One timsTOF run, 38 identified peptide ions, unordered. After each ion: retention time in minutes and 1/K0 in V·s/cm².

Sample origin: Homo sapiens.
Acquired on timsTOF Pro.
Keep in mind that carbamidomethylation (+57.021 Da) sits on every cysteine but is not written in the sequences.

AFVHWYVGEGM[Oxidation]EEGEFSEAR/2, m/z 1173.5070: 61.4 min, 1/K0 1.266
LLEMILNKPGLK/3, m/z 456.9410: 61.5 min, 1/K0 0.788
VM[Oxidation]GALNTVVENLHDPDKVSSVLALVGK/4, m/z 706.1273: 87.8 min, 1/K0 0.932
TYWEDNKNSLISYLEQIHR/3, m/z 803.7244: 76.8 min, 1/K0 1.053
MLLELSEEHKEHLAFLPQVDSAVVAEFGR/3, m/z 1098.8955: 87.1 min, 1/K0 1.223
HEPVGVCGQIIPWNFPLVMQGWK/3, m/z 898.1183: 101.7 min, 1/K0 1.006
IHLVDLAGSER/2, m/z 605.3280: 44.6 min, 1/K0 0.919
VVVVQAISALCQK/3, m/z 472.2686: 64.2 min, 1/K0 0.815
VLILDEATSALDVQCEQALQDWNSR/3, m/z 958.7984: 96.7 min, 1/K0 1.054
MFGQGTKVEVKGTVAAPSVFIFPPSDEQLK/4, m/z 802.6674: 82.6 min, 1/K0 1.092
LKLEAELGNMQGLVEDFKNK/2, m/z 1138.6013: 76.5 min, 1/K0 1.295
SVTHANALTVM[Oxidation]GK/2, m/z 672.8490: 23.2 min, 1/K0 0.981
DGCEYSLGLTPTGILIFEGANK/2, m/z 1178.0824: 99.5 min, 1/K0 1.284
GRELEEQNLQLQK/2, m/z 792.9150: 33.3 min, 1/K0 1.045
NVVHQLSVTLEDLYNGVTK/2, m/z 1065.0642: 93.5 min, 1/K0 1.248
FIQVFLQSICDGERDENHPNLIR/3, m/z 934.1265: 76.3 min, 1/K0 1.127
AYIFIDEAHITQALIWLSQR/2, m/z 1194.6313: 106.4 min, 1/K0 1.327
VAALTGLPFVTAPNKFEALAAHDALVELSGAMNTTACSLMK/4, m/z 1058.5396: 107.8 min, 1/K0 1.084
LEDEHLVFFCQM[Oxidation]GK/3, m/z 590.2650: 56.6 min, 1/K0 0.795
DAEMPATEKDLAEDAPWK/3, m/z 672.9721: 60.5 min, 1/K0 0.870
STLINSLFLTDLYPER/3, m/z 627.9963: 98.3 min, 1/K0 0.862
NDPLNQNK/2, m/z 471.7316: 13.1 min, 1/K0 0.808
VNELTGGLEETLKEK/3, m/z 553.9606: 51.3 min, 1/K0 0.837
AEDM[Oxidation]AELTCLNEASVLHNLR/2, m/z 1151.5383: 66.9 min, 1/K0 1.292
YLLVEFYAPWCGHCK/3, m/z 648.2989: 80.6 min, 1/K0 0.939
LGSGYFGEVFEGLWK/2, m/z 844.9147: 99.0 min, 1/K0 1.095
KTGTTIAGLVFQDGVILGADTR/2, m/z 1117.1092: 82.2 min, 1/K0 1.267
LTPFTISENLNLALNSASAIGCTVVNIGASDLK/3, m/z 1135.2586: 111.8 min, 1/K0 1.166
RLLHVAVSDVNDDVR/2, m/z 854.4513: 39.8 min, 1/K0 1.105
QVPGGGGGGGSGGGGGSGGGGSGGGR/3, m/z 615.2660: 10.9 min, 1/K0 0.933
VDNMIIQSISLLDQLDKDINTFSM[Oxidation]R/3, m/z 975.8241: 111.8 min, 1/K0 1.060
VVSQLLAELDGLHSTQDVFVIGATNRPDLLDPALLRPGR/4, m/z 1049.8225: 101.0 min, 1/K0 1.234
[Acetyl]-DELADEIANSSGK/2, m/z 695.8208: 39.5 min, 1/K0 0.959
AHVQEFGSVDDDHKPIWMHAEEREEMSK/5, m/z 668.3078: 43.5 min, 1/K0 0.930
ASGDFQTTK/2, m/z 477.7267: 11.1 min, 1/K0 0.822
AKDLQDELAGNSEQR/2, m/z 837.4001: 32.7 min, 1/K0 1.046
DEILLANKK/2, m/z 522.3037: 27.6 min, 1/K0 0.880
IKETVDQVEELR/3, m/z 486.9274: 39.2 min, 1/K0 0.796